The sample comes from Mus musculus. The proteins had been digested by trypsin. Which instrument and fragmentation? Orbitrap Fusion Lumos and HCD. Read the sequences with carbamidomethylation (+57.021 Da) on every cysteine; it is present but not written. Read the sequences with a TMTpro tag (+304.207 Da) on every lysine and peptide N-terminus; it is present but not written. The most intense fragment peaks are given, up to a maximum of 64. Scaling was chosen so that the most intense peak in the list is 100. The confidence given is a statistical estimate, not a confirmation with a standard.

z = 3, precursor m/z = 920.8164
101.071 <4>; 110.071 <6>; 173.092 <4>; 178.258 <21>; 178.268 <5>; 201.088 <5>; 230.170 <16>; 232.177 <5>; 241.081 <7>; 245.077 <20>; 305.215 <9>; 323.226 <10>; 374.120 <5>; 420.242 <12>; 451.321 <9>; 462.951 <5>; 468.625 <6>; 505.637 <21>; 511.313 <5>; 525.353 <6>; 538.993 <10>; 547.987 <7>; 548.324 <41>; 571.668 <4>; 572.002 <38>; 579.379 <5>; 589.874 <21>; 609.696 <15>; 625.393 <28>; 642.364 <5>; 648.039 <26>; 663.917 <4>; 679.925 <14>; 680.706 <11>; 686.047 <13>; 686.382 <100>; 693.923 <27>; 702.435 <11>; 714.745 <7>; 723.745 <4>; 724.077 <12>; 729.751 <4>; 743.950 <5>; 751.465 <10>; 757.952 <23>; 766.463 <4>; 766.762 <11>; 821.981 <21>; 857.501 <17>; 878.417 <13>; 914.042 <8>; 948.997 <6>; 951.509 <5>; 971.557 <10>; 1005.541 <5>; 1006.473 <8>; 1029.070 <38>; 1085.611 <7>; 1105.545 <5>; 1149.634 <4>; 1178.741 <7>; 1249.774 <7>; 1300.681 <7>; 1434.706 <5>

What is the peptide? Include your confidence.
KALQEAHQQALDDLQAEED (0.99)

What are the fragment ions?
- b(4) 2+, 525.353
- b(5), 1178.741
- b(5) 2+, 589.874
- b(6), 1249.774
- b(6) 2+, 625.393
- b(7) 2+, 693.923
- b(8) 2+, 757.952
- b(9) 2+, 821.981
- b(10) 2+, 857.501
- b(11) 2+, 914.042
- b(12) 2+, 971.557
- b(13) 2+, 1029.070
- b(14) 2+, 1085.611
- b(15) 2+, 1149.634
- y(2)-H2O, 245.077
- y(3)-H2O, 374.120
- Q immonium, 101.071
- H immonium, 110.071
- intact tag, 305.215